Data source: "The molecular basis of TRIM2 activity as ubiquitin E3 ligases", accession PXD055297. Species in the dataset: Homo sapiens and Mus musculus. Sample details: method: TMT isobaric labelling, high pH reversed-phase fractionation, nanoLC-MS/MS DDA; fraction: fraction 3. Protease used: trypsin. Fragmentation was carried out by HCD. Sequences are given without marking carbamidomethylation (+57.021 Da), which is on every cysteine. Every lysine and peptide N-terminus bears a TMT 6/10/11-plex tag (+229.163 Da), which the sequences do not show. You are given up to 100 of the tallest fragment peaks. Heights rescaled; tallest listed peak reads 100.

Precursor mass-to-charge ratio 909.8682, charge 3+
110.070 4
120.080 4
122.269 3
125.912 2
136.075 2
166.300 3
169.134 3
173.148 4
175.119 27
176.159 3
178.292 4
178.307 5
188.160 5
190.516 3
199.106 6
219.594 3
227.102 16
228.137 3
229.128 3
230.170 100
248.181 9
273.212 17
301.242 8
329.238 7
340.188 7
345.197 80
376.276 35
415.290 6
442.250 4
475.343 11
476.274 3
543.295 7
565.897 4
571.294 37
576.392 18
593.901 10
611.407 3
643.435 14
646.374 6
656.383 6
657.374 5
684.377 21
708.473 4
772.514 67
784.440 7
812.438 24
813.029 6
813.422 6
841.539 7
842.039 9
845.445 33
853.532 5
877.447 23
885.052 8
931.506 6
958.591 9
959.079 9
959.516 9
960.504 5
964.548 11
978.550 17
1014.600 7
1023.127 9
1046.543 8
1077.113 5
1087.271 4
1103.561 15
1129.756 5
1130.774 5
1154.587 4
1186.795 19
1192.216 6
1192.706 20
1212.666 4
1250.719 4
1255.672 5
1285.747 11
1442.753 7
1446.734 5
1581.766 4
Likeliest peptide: DPEIQFSGPLEVGKPVTVK
Estimated confidence: almost certain
Modifications: only the fixed ones; Elemental formula: C117[13C]12H210N25[15N]3O35; Share of listed intensity explained: 66%; Cleavages seen: 14 of 18; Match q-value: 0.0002; Order taken from the database: P9-E11, G13-K14, P15-V16
Annotation: y_1 at 376.276, y_2 at 475.343, y_3 at 576.392, y_5 at 772.514, y_7 at 1186.795, y_7^2 at 593.901, y_8^2 at 643.435, y_11^2 at 813.029, y_12^2 at 841.539, y_13^2 at 885.052, y_14^2 at 958.591, y_18^2 at 1192.216, b_1 at 345.197, b_2 at 442.250, b_3 at 571.294, b_4 at 684.377, b_5 at 812.438, b_6 at 959.516, b_7 at 1046.543, b_8 at 1103.561, b_11 at 1442.753, b_14^2 at 978.550, a_3 at 543.295, a_4 at 656.383, a_5 at 784.440, a_6 at 931.506, internal PE-28 at 199.106, internal PE at 227.102, internal PEI at 340.188, internal GK at 415.290, internal VGKP at 611.407, internal PLEVGK at 853.532, imm F at 120.080, cleaved tag at 230.170, y_12^2 iso1 at 842.039